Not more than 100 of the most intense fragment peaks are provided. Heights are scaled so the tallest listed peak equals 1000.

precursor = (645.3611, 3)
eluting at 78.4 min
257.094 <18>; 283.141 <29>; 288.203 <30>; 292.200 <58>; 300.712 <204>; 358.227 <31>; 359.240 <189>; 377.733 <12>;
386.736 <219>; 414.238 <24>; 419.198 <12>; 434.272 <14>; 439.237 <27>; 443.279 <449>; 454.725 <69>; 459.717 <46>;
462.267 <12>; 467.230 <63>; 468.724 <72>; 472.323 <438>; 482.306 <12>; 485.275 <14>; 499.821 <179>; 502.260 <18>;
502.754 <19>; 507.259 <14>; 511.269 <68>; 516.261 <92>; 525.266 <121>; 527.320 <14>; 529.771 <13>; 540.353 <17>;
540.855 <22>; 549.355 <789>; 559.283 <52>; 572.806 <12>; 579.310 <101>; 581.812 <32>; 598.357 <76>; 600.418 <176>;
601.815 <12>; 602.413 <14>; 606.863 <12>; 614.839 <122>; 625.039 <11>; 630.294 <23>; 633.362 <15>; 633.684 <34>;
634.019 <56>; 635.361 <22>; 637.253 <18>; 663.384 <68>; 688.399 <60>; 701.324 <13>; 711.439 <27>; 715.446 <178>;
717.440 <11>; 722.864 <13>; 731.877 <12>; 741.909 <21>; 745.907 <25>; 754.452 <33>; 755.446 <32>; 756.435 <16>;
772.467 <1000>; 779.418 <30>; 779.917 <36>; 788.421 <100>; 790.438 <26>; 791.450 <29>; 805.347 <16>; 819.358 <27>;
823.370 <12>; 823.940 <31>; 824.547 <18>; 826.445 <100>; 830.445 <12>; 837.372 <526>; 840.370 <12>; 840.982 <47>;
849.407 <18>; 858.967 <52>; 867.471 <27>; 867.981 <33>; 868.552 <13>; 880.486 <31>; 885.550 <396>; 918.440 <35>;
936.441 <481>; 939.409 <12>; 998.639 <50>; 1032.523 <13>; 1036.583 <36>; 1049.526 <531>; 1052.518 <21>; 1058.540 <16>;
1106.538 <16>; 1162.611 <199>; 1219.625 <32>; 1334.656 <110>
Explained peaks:
y2	288.203
y3	359.240
y4	472.323
y5	600.418
y5++	300.712
y6	715.446
y6++	358.227
y7	772.467
y7++	386.736
y8	885.550
y8++	443.279
y9	998.639
y9++	499.821
y10++	549.355
y11++	606.863
y12++	688.399
y13++	745.907
y15++	867.471
b5	559.283
b7	837.372
b8	936.441
b8++	468.724
b9	1049.526
b9++	525.266
b10	1162.611
b10++	581.812
b11	1219.625
b12	1334.656
b13++	731.877
b14++	788.421
b15++	823.940
b16++	880.486
y5-NH3++	292.200
y7-H2O	754.452
y7-NH3	755.446
y7-H2O++	377.733
y8-H2O++	434.272
y10-H2O++	540.353
y11-NH3++	598.357
y15-NH3++	858.967
b7-H2O	819.358
b8-H2O++	459.717
b9-H2O++	516.261
b10-H2O++	572.806
b14-H2O++	779.418
y10-H2O++ isotope	540.855
b14-H2O++ isotope	779.917
Proposed sequence: SISRDYDVLIGDKLALR, very high
Formula: C85H144N24O27; Precursor mass error: -0.9 ppm; Backbone bonds with an ion: 14 of 16; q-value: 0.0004

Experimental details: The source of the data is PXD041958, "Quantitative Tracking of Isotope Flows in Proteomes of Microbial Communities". Sample details: organism: acid mine drainage microbial community; material: biofilm; time: time point 0; setting: laboratory bioreactor, 40 °C, aerobic. The proteins were cleaved with trypsin. Tandem mass spectra were obtained on LTQ Orbitrap Velos by means of CID fragmentation.